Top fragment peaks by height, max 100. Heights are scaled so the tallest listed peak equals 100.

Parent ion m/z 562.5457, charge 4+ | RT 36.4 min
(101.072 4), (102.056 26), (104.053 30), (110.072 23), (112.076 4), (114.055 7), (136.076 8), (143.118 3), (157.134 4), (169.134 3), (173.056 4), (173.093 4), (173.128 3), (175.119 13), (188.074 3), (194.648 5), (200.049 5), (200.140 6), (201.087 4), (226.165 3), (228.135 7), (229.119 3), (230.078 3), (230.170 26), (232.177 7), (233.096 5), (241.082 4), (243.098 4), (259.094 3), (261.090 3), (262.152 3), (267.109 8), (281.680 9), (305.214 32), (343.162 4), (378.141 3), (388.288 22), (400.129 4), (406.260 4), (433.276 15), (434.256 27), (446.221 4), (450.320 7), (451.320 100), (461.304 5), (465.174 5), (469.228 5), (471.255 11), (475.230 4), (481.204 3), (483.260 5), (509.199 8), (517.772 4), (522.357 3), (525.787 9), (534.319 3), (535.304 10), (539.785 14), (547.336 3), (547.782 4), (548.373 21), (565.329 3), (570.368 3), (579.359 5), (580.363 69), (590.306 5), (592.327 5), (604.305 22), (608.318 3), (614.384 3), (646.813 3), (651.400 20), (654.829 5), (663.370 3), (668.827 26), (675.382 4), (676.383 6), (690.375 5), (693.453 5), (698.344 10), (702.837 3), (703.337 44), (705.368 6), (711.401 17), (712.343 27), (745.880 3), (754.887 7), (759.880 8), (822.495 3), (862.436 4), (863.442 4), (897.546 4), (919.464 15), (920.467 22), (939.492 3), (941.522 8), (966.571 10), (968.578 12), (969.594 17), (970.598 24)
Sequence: [Acetyl]-AEEHK[TMTpro]HEESIMEK[TMTpro]
Est. probability: 99%
PTMs: acetylation on the N-terminus, a TMTpro tag on K5 and a TMTpro tag on K13
Mass error: +1.7 ppm
Annotation: 102.056 imm(E), 104.053 imm(M), 110.072 imm(H), 114.055 b1, 226.165 y1(2+), 233.096 int(ME-CO), 241.082 int(EE-H2O), 243.098 b2, 259.094 int(EE), 261.090 int(ME), 267.109 int(EH), 281.680 y2-H2O(2+), 305.214 intact tag, 446.221 b8(3+), 451.320 y1, 471.255 b5(2+), 475.230 b9(3+), 481.204 a4, 509.199 b4, 539.785 b6(2+), 570.368 int(HK[TMTpro]), 580.363 y2, 604.305 b7(2+), 668.827 b8(2+), 703.337 b9-H2O(2+), 711.401 y3, 712.343 b9(2+), 759.880 b10-H2O(2+)

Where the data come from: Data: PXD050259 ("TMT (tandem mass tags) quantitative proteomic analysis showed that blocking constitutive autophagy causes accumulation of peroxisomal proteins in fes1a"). Species: Arabidopsis thaliana. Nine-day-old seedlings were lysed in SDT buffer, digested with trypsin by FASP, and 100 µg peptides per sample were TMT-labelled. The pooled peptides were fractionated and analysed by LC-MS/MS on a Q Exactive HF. Recorded for this sample: material: seedlings; medium: MS solid medium. The digest was prepared with trypsin. Data were collected with HCD fragmentation on Q Exactive HF.